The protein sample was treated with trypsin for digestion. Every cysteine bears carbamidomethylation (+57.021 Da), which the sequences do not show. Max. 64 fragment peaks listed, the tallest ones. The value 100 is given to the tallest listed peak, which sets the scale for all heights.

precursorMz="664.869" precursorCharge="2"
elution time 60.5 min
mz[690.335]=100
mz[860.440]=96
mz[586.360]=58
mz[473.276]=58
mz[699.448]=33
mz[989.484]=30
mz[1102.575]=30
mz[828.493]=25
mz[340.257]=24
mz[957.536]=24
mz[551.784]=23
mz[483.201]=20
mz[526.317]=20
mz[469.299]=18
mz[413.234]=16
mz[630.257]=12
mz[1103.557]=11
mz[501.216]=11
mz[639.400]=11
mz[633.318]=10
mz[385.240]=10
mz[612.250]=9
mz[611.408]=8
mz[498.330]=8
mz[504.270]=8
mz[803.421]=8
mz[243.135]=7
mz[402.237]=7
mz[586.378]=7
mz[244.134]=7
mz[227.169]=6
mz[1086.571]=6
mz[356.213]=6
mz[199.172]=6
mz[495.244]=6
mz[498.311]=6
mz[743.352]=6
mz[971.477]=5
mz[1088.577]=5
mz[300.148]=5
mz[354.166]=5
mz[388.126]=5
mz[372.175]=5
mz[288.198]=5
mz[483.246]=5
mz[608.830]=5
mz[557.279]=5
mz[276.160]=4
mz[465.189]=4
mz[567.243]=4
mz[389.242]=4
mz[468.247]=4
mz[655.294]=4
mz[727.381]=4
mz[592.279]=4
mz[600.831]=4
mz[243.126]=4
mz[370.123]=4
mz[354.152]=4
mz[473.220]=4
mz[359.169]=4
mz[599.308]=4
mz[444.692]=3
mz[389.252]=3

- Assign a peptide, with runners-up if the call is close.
  #1 LLLEGIGEDITR [0.99]

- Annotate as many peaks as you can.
  276.160 = y2; 389.252 = y3; 504.270 = y4; 633.318 = y5; 690.335 = y6; 803.421 = y7; 860.440 = y8; 989.484 = y9; 495.244 = y9(2+); 1102.575 = y10; 551.784 = y10(2+); 227.169 = b2; 340.257 = b3; 469.299 = b4; 526.317 = b5; 639.400 = b6; 971.477 = y9-H2O; 611.408 = a6; 356.213 = internal LLE; 413.234 = internal LLEG

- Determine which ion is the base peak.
  The signal at m/z 690.335 corresponds to y6, namely the last 6 residues (GEDITR), charge 1+.